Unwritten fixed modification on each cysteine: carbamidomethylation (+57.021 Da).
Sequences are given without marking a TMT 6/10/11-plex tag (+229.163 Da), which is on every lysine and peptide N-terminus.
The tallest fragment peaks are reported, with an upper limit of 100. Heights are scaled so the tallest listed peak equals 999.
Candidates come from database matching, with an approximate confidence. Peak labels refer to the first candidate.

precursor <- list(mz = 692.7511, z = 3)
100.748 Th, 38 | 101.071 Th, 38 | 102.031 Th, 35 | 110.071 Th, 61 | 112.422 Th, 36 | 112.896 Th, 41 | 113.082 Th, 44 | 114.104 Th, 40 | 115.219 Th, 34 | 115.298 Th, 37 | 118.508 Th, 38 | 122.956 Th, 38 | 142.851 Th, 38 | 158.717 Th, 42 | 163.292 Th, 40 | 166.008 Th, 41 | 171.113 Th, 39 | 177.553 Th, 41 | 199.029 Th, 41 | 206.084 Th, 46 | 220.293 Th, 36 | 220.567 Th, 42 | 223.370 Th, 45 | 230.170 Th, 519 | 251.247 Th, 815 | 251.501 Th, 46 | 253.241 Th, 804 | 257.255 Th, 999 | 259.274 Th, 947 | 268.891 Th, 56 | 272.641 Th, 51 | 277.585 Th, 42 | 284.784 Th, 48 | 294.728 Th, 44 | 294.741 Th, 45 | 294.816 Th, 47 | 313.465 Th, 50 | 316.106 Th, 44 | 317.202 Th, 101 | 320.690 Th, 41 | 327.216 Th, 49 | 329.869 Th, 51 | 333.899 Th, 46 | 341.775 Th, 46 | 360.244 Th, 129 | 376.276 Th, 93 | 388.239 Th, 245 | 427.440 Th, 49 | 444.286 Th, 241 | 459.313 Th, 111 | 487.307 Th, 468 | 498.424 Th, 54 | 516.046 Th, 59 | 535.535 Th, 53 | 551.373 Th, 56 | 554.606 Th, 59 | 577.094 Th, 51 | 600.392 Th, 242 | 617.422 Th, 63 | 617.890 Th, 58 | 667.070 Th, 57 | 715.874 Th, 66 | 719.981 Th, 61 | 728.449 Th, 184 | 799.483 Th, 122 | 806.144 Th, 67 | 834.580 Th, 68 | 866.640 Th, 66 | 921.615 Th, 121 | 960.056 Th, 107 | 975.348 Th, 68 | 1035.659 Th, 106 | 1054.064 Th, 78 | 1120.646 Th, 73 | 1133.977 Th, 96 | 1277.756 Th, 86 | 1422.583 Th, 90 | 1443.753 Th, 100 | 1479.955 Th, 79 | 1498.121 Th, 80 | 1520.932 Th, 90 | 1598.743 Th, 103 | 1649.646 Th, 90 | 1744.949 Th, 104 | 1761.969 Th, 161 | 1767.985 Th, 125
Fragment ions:
y1 376.276
y3 834.580
y4 921.615
y5 1035.659
y7 1277.756
b1 317.202
b2 388.239
b3 487.307
b4 600.392
b5 728.449
b6 799.483
a2 360.244
a3 459.313
immonium Q 101.071
whole tag 230.170
Plausible peptides: {"SAVLQANQNSTKK": "confident"}
Modified residues: only the fixed ones; Chemical formula: C81[13C]12H161N22[15N]3O27; Monoisotopic mass: 2075.2307 Da; Mass error: +0.4 ppm; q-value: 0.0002; Source protein: Transglutaminase 1 (MGAL_10B017019, A0A8B6CJ09); Location: 265-277; Measured neutral mass: 2075.231 Da

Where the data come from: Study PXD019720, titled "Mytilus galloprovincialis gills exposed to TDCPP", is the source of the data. In terms of species, the sample is from Mytilus galloprovincialis. Conditions of this sample: run type: fraction series; material: gills; mixed conditions: control, solvent control (acetone) and TDCPP 10 µg/L at 7 and 28 days; extract: high pH reversed-phase peptide fraction; fraction: fraction 7. Proteins were cut into peptides with trypsin. The instrument used was LTQ Orbitrap Elite.